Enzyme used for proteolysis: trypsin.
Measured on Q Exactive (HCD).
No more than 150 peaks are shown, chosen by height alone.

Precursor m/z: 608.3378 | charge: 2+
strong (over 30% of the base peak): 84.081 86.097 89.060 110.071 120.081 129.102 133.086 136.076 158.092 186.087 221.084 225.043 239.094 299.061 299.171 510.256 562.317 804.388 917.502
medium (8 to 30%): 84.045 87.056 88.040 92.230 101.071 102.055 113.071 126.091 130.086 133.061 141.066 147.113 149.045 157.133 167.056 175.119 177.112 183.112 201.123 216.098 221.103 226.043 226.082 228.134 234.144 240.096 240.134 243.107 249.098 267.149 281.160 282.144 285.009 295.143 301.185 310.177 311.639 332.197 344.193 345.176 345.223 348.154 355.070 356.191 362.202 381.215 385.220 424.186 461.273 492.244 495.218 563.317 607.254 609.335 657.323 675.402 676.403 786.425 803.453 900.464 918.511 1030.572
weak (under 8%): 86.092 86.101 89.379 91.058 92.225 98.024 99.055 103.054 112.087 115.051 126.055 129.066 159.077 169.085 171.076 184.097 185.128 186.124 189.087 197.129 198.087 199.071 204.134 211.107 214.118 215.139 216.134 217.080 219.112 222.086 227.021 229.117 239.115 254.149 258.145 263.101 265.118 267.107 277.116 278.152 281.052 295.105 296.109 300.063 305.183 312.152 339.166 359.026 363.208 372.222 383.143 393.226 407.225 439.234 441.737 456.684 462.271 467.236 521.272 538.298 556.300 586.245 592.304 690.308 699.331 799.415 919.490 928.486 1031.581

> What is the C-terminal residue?
Lysine, written K.

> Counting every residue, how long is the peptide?
Its length is 11 residues.

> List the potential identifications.
NALNQLTVQSK 0.99

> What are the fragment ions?
imm(Q-NH3) 84.045, imm(K-NH3) 84.081, imm(L/I) 86.097, a1 87.056, imm(Q) 101.071, y1-H2O 129.102, y1-NH3 130.086, y1 147.113, a2 158.092, b2 186.087, y2-H2O 216.134, y2 234.144, b3-H2O 281.160, b3-NH3 282.144, b3 299.171, y3-H2O 344.193, y3-NH3 345.176, LNQ internal 356.191, y3 362.202, y3 13C 363.208, y7-H2O++ 393.226, y4 461.273, y5 562.317, y5 13C 563.317, y6 675.402, y6 13C 676.403, y7-NH3 786.425, y7 803.453, y8 917.502, y8 13C 918.511

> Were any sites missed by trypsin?
Missed sites: 0.

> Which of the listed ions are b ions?
b2 and b3.

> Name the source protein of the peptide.
Alpha-mannosidase (LManII, Q8IPB7), residues 458 to 468.